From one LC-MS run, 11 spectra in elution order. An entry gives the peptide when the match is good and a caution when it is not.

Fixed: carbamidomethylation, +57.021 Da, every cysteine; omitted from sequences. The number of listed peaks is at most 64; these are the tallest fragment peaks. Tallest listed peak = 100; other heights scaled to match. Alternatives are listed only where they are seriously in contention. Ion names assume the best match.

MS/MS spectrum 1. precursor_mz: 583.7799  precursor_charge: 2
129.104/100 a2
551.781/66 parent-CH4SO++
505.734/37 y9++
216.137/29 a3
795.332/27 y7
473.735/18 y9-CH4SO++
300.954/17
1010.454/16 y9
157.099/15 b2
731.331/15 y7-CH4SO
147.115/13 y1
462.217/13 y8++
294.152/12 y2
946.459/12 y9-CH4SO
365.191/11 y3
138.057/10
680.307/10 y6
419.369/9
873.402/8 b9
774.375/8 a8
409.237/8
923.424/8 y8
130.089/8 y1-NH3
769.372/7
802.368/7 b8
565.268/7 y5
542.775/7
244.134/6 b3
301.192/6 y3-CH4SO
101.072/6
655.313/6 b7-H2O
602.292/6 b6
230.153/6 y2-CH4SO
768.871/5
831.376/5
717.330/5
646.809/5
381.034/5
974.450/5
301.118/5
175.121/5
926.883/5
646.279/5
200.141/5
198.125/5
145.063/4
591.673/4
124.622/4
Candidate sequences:
1. GVSKDDAEAM(+15.99)K, 99%
Precursor error: +14.3 ppm; Protein: Large ribosomal subunit protein bL12 (rplL, A0A2R7ZU75); Precursor neutral mass: 1165.545 Da

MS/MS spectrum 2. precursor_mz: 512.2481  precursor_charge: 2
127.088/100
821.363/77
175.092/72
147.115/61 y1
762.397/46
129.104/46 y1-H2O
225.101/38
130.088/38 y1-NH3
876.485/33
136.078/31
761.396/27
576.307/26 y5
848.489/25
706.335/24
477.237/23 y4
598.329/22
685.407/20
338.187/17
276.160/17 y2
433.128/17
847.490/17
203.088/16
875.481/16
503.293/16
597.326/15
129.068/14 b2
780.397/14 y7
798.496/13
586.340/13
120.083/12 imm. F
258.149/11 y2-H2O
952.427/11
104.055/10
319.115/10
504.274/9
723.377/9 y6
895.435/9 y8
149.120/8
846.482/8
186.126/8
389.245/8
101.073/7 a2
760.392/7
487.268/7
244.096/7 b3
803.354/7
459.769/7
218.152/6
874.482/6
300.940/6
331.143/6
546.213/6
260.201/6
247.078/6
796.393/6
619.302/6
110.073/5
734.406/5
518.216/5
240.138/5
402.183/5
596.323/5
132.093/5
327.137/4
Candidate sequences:
1. AGN(+0.98)GFVSNEK, 99%
Precursor error: +14.4 ppm; Precursor neutral mass: 1022.482 Da

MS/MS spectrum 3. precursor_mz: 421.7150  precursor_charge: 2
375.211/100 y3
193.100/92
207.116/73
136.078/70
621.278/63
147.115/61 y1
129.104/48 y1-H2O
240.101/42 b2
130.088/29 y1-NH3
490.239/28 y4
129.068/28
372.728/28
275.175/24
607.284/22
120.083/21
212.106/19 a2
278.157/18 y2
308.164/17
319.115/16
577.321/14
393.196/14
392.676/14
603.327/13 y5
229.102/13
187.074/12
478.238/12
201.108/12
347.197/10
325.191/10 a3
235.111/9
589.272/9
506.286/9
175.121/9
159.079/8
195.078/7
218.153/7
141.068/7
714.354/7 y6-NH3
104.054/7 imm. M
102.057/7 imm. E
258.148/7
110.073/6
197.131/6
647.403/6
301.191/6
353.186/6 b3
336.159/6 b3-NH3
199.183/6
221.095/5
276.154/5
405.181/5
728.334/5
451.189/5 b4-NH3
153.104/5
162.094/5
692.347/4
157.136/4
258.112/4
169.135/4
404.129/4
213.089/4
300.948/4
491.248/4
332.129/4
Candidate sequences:
1. (-18.01)-EQIDPMK, 75%
Precursor neutral mass: 841.415 Da

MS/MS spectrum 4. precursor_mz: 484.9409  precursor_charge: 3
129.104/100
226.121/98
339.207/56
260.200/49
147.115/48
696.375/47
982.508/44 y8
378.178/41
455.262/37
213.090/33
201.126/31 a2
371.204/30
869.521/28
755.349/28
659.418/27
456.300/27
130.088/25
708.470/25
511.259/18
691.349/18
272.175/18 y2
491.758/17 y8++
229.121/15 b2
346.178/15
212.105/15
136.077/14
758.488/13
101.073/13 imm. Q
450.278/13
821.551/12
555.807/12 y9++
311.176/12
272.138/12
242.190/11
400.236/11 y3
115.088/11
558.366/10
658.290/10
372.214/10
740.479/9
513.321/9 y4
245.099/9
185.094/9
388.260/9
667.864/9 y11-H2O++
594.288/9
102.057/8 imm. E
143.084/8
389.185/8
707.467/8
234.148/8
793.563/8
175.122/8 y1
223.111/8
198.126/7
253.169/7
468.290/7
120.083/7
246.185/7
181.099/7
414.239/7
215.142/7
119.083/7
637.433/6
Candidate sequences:
1. VEIKPEENLQPR picked at isotope +1, 90%
Precursor neutral mass: 1451.801 Da (M+1 peak)

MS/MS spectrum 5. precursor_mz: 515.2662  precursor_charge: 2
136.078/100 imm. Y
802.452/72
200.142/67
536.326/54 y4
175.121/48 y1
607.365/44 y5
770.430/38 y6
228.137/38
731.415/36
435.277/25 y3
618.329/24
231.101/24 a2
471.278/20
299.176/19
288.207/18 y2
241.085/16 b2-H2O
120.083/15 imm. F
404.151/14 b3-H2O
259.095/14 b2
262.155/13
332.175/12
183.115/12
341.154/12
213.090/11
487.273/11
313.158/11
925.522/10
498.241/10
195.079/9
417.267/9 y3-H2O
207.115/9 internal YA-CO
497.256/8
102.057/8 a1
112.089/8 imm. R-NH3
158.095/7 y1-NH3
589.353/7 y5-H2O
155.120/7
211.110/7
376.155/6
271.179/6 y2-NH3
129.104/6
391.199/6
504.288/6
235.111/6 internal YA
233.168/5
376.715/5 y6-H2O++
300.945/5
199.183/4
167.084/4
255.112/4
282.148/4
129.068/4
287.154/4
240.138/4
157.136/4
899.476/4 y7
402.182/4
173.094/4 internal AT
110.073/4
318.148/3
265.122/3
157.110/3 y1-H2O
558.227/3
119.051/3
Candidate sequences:
1. EEYATFIR picked at isotope +1, 99%
Protein: Valine--tRNA ligase (valS, A0AAW8RCY7); Precursor neutral mass: 1028.518 Da (M+1 peak)

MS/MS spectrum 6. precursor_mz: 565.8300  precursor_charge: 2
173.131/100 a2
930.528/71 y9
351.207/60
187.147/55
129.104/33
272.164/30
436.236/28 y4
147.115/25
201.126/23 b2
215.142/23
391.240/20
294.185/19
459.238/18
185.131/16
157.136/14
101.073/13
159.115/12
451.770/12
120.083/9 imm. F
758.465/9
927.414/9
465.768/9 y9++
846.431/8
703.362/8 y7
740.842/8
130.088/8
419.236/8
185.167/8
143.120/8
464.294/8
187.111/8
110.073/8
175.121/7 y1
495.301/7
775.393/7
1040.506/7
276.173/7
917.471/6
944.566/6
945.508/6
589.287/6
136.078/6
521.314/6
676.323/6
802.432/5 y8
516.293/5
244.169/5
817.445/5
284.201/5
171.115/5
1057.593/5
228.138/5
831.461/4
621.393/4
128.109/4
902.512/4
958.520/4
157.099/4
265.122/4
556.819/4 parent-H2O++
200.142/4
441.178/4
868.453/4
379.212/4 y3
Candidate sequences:
1. TVKVGIN(-17.03)GFGR, 60%
Precursor neutral mass: 1129.645 Da

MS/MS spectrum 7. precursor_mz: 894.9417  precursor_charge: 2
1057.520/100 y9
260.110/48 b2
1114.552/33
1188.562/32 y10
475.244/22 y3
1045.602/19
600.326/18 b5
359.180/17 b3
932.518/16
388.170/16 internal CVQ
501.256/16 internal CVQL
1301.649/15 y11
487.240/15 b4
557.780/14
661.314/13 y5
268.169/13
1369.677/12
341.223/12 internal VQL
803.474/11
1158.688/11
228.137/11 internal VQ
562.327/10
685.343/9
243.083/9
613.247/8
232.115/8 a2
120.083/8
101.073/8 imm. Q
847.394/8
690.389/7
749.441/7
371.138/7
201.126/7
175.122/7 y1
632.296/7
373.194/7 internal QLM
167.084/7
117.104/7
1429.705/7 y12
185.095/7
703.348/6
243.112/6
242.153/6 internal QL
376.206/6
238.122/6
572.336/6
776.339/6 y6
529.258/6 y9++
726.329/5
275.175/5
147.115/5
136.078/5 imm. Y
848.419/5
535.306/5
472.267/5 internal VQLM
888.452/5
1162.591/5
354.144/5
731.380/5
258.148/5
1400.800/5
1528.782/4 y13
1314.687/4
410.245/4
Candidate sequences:
1. VCVQLMPLADADHYR picked at isotope +1, 99%
Precursor neutral mass: 1787.869 Da (M+1 peak)

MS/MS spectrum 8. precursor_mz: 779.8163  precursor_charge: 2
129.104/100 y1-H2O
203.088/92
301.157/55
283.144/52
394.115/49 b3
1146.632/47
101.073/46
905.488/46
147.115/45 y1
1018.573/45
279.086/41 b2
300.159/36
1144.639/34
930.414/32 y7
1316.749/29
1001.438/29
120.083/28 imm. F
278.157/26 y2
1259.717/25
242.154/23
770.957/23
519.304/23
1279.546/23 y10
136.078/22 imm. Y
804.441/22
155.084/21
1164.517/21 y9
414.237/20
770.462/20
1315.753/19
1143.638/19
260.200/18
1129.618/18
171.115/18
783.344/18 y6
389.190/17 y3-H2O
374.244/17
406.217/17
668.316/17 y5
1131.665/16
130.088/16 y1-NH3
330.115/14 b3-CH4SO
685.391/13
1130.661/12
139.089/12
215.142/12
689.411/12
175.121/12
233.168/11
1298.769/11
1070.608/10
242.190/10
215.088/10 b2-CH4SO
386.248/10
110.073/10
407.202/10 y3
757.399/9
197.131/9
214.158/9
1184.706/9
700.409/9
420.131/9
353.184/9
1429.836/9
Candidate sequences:
1. M(+15.99)MDYAFDNFEMK picked at isotope +1, 55%
2. MM(+15.99)DYAFDNFEMK picked at isotope +1, 40%
The peaks do not settle the modification site.
Protein: serine-type D-Ala-D-Ala carboxypeptidase (CKN69_02330, A0A2R8A463); Precursor neutral mass: 1557.618 Da (M+1 peak)

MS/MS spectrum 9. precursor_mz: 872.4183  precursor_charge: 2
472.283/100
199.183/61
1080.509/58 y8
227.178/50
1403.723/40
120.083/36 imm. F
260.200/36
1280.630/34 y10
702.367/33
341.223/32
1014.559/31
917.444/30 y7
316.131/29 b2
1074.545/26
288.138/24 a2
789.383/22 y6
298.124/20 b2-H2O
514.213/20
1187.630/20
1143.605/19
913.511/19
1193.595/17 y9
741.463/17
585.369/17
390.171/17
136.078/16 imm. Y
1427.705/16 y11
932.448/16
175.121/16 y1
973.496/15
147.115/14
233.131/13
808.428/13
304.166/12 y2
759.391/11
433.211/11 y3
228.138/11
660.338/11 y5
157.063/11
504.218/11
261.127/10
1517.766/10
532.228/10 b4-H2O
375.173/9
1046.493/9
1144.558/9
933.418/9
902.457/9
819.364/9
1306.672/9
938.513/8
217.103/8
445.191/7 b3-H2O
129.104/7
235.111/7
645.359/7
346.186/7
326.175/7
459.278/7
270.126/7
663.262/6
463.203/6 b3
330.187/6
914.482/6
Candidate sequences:
1. EWFSLYQEQVEER picked at isotope +1, 99%
Precursor neutral mass: 1742.822 Da (M+1 peak)

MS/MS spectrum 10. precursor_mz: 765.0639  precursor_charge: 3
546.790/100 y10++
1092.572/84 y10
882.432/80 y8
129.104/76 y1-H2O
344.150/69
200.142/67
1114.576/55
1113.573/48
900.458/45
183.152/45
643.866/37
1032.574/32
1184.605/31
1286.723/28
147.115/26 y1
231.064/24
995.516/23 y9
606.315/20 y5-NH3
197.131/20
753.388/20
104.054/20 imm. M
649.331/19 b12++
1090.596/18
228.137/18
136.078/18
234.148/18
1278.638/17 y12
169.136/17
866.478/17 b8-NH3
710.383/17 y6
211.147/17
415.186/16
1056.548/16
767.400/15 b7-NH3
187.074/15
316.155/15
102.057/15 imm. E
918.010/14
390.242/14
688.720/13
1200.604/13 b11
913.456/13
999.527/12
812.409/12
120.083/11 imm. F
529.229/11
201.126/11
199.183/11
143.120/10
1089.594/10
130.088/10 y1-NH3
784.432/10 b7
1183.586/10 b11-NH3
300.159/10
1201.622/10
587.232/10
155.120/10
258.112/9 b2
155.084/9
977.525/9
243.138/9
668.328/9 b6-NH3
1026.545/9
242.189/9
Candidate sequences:
1. QEADKLVVMGEPIGDSSLFEK picked at isotope +1, 90%
Precursor neutral mass: 2292.170 Da (M+1 peak)

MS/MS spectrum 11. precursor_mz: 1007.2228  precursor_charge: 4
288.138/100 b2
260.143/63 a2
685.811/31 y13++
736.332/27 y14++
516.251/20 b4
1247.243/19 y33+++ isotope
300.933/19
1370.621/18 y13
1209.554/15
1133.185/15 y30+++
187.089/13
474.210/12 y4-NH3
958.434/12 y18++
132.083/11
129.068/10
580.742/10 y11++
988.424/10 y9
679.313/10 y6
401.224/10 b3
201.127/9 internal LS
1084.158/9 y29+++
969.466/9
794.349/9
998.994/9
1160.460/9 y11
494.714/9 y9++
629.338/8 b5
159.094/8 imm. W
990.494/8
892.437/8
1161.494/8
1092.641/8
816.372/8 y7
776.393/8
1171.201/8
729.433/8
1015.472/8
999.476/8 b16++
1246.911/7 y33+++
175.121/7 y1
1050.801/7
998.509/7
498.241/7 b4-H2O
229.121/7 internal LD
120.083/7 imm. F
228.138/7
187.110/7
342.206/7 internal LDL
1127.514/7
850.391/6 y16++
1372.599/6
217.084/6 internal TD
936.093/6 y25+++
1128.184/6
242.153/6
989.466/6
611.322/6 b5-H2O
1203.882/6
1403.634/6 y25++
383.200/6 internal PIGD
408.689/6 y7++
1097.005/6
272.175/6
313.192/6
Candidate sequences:
1. TWLDLFTDEVN(+0.98)QNKEYLSELDTPIGDGDHGMNMAR, 40%
2. TWLDLFTDEVNQN(+0.98)KEYLSELDTPIGDGDHGMNMAR, 35%
The peaks do not settle the modification site.
Precursor neutral mass: 4024.862 Da

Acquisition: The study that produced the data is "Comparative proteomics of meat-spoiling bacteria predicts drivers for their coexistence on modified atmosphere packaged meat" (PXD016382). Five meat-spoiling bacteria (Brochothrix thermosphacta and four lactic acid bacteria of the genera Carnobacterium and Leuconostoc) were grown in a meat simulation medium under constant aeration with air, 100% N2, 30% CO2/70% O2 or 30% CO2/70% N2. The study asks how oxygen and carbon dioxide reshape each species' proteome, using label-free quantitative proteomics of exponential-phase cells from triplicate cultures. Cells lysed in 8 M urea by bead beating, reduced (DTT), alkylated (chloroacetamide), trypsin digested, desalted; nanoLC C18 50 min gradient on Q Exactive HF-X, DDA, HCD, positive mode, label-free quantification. Recorded for this sample: material: bacterial cells; medium: meat simulation medium; time: exponential growth phase. Proteolysis was carried out with trypsin. The instrument was Q Exactive HF-X, and the fragmentation method was HCD.